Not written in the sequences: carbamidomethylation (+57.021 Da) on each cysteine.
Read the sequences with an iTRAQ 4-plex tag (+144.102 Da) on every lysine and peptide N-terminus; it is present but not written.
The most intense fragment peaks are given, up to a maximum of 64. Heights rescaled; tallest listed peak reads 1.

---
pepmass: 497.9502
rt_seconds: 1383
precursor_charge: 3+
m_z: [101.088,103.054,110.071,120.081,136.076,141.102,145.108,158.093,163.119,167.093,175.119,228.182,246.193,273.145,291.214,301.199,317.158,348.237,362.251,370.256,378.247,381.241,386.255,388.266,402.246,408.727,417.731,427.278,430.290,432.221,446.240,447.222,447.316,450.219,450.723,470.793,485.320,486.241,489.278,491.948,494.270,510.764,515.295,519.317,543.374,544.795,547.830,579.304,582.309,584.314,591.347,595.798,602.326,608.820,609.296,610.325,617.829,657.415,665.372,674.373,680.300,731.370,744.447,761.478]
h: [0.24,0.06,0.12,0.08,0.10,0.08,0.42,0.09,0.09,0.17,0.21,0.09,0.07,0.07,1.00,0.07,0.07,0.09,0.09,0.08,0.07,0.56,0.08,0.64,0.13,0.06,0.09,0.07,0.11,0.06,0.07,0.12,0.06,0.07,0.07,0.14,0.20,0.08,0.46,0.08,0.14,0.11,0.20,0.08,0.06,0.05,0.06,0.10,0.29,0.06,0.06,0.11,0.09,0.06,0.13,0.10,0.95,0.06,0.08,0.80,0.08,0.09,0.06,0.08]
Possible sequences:
  LAGESESNLRK | secure
Precursor mass error: -0.6 ppm
From protein: Transitional endoplasmic reticulum ATPase (VCP, P55072)
Species: Homo sapiens
Order taken from the database: S7-L9
Labelled peaks: y_1 = 291.214; y_10 2+ = 617.829; y_5 2+ = 381.241; y_7 2+ = 489.278; intact tag = 145.108; y_9 2+ = 582.309; b_4 = 515.295; y_2-NH3 = 430.290; b_6 = 731.370; b_5 = 602.326; b_3 = 386.255; parent-H2O 3+ = 491.948; y_5 = 761.478; y_5-NH3 = 744.447; b_5-H2O = 584.314; y_3-NH3 = 543.374; y_10-H2O 2+ = 608.820; y_2 = 447.316; y_4-NH3 = 657.415; y_8-H2O 2+ = 544.795

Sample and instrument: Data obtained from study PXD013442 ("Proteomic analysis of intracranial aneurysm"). The sample analysed here came from Homo sapiens. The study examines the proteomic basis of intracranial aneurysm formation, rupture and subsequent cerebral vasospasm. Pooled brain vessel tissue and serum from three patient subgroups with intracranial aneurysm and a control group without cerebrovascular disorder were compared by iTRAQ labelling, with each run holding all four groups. The protein sample was treated with trypsin for digestion. Spectra were recorded on LTQ Orbitrap using HCD fragmentation.